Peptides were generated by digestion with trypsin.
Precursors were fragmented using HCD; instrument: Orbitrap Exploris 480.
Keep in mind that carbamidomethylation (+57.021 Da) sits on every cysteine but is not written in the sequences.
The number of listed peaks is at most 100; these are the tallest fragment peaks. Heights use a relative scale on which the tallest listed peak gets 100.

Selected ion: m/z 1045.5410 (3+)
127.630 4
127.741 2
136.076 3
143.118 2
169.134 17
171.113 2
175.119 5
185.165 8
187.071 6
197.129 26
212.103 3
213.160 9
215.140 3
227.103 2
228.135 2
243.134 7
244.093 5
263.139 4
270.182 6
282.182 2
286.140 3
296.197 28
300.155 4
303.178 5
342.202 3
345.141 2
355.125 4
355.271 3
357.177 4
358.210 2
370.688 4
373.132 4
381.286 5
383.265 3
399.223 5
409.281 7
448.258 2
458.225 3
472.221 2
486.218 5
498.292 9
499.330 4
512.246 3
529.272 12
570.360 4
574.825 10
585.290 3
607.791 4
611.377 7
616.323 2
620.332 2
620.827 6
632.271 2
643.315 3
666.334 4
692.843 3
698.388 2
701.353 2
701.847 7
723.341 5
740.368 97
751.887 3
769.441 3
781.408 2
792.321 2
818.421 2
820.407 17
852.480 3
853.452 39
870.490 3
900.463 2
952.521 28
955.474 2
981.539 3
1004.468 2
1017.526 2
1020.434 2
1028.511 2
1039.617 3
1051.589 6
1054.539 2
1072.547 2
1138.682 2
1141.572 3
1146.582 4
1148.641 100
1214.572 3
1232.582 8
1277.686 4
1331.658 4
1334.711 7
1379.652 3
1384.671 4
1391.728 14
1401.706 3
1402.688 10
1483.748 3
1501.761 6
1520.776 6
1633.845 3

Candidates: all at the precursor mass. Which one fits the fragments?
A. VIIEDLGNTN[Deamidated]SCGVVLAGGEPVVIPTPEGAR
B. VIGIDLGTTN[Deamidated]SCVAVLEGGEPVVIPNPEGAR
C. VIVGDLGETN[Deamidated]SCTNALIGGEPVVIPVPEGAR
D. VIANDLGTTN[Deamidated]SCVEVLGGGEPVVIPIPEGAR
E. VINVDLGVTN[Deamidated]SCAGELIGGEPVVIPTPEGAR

VIGIDLGTTN[Deamidated]SCVAVLEGGEPVVIPNPEGAR (B). Compare the matched b and y ions: 4 for A, 28 for B, 4 for C, 5 for D and 4 for E.

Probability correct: 95%
Ions assigned: 143.118 (internal-IG-CO), 169.134 (internal-PV-CO), 171.113 (internal-IG), 175.119 (y(1)), 185.165 (a(2)), 187.071 (internal-EG), 197.129 (internal-PV), 212.103 (internal-PN), 213.160 (b(2)), 215.140 (internal-LE-CO), 227.103 (internal-EP), 243.134 (internal-LE), 244.093 (internal-EGG), 270.182 (b(3)), 286.140 (internal-GID), 296.197 (internal-PVV), 300.155 (internal-LEG), 303.178 (y(3)), 342.202 (internal-IDL), 355.271 (a(4)), 357.177 (internal-LEGG), 370.688 (y(7)++), 383.265 (b(4)), 399.223 (internal-IGID), 409.281 (internal-PVVI), 498.292 (b(5)), 512.246 (y(5)-NH3), 529.272 (y(5)), 574.825 (y(11)++), 611.377 (b(6)), 643.315 (y(6)), 723.341 (y(7)-NH3), 740.368 (y(7)), 751.887 (y(15)-H2O++), 769.441 (b(8)), 852.480 (b(9)-H2O), 853.452 (y(8)), 870.490 (b(9)), 952.521 (y(9)), 1051.589 (y(10)), 1054.539 (b(11)-H2O), 1072.547 (b(11)), 1148.641 (y(11)), 1214.572 (b(12)-H2O), 1232.582 (b(12)), 1277.686 (y(12)), 1331.658 (b(13)), 1334.711 (y(13)), 1384.671 (b(14)-H2O), 1391.728 (y(14)), 1402.688 (b(14)), 1483.748 (b(15)-H2O), 1501.761 (b(15)), 1520.776 (y(15)), 1633.845 (y(16))